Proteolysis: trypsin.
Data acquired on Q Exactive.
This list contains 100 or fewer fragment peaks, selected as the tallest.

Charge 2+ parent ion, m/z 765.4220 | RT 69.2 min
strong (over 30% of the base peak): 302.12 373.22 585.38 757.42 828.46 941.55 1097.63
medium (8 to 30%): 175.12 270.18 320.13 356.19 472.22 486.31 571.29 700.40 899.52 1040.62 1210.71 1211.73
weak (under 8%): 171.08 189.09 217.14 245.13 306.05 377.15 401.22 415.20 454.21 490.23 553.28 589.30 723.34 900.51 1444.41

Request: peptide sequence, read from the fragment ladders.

Precursor neutral mass is 1528.829 Da (m/z 765.4220, charge state 2+).

y ions, from the C-terminus, starting at water plus a proton (19.018):
y1 175.12: +156.10 = R
y3 373.22: +198.10 = possibly P + T
y4 486.31: +113.09 = L/I
y5 585.38: +99.07 = V
y6 700.40: +115.02 = D
y7 757.42: +57.02 = G
y8 828.46: +71.04 = A
y9 941.55: +113.09 = L/I
y10 1040.62: +99.07 = V
y11 1097.63: +57.01 = G
y12 1210.71: +113.08 = L/I
From the last y ion to the intact peptide (MH+): 319.13 = an unassigned stretch

b ions: N-terminus first, starting mass one proton (1.007):
b2 189.09: +188.08 = possibly S + T
b3 320.13: +131.04 = M
b5 490.23: +170.10 = possibly A + V, or G + L/I
b6 589.30: +99.07 = V

Sequence with mass gaps: [gap 188.08]MLGVLAGDVL[gap 198.10]R. L is written for L/I.

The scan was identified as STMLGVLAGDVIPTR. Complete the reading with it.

- ST: calculated 188.080, observed 188.08
- PT: calculated 198.100, observed 198.10
Whole peptide: calculated 1528.828 Da, measured 1528.829.

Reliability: secure
Explained peaks: y1 175.12, y3 373.22, y4 486.31, y5 585.38, y6 700.40, y7 757.42, y8 828.46, y9 941.55, y10 1040.62, y11 1097.63, y12 1210.71, b2 189.09, b3 320.13, b5 490.23, b6 589.30, y3-NH3 356.19, b2-H2O 171.08, b4-H2O 415.20, b5-H2O 472.22, b6-H2O 571.29, int ML-CO 217.14, int ML 245.13, int LGV 270.18, int MLGV 401.22